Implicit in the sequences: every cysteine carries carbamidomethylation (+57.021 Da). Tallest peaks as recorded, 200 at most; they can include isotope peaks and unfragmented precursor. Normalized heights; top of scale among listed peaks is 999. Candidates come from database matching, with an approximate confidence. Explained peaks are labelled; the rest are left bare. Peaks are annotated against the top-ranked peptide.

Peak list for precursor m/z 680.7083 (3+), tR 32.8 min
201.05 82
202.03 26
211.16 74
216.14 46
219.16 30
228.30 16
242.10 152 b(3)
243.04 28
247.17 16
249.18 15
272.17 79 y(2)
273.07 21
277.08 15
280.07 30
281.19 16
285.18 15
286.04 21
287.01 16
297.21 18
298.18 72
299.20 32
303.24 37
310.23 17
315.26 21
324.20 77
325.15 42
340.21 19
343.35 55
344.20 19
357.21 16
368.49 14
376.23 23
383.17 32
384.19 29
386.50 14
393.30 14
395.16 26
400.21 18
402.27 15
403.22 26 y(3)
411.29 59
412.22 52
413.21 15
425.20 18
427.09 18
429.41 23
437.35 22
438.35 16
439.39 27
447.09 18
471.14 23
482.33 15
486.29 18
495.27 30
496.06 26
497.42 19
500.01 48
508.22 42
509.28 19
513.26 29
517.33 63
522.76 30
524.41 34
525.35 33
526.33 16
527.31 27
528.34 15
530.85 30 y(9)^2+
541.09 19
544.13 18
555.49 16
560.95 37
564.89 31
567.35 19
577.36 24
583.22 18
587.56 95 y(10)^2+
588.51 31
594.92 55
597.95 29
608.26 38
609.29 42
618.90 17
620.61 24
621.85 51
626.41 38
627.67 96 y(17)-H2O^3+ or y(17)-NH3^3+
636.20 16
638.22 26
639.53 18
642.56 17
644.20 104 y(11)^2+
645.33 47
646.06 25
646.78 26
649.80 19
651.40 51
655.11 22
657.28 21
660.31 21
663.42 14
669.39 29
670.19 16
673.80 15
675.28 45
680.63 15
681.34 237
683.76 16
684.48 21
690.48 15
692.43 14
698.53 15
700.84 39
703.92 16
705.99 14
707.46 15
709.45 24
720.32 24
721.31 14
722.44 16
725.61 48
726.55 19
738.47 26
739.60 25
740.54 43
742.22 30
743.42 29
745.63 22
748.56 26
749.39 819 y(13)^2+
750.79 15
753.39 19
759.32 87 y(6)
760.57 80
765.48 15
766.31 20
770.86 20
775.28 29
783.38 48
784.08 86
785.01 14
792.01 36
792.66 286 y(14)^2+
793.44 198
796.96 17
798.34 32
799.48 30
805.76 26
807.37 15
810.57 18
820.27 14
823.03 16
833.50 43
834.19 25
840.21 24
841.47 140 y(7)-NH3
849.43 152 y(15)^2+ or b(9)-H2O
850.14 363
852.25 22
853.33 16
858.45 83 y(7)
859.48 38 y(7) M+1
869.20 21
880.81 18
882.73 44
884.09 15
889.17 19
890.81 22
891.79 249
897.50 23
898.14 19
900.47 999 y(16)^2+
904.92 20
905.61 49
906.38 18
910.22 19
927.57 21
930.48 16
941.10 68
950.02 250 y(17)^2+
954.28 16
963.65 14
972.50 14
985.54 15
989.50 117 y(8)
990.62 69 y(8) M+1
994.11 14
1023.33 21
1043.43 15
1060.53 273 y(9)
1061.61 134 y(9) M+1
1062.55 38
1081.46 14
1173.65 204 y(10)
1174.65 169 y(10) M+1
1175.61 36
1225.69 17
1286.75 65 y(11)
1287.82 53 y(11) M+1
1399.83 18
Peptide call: AAVTNSPLIIAMVNKNMPR
ID confidence: 99%
Other candidates: nothing close
Mods: none
Share of listed intensity explained: 44%
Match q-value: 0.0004
Organism: Caenorhabditis elegans

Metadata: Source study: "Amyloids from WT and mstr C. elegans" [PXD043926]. This one is from Caenorhabditis elegans. The protease here was trypsin. Instrument: Orbitrap Fusion Lumos (fragmentation by HCD). MS2 resolution: low (0.5 m/z tolerance).